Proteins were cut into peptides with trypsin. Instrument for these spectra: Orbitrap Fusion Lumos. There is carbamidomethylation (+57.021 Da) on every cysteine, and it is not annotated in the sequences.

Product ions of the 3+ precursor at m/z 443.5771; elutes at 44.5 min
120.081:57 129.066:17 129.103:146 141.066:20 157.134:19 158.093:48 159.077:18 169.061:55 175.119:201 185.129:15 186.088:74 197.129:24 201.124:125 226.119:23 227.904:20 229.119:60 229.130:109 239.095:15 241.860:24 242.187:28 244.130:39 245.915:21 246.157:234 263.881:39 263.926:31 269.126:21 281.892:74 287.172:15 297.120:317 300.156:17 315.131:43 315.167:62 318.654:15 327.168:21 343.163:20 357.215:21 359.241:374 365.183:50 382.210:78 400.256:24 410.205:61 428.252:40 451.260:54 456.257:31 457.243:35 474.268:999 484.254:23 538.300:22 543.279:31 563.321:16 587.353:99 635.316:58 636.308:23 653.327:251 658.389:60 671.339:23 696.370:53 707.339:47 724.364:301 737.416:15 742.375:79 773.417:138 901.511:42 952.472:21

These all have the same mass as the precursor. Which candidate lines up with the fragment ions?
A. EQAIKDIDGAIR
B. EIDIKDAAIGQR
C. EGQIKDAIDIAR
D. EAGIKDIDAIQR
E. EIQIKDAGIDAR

The answer is EGQIKDAIDIAR, option C. b and y ions matched in the spectrum: 3 for A, 1 for B, 12 for C, 2 for D and 3 for E.

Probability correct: 0.99
Labelled peaks: int. AI-CO at 157.134; y1-NH3 at 158.093; a2 at 159.077; b2-H2O at 169.061; y1 at 175.119; int. AI at 185.129; int. GQ at 186.088; int. ID-CO at 201.124; int. ID at 229.119; y2-NH3 at 229.130; int. IK at 242.187; int. KD at 244.130; y2 at 246.157; b3-H2O at 297.120; int. DAI at 300.156; b3 at 315.131; int. KDA at 315.167; b6-H2O(2+) at 327.168; int. IKD at 357.215; y3 at 359.241; b4-H2O at 410.205; int. IKDA at 428.252; y8(2+) at 451.260; y4-H2O at 456.257; y4-NH3 at 457.243; y4 at 474.268; b5-H2O at 538.300; y10-NH3(2+) at 563.321; y5 at 587.353; b6-H2O at 653.327; y6 at 658.389; b6 at 671.339; b7-H2O at 724.364; b7 at 742.375; y7 at 773.417; y8 at 901.511; b9-H2O at 952.472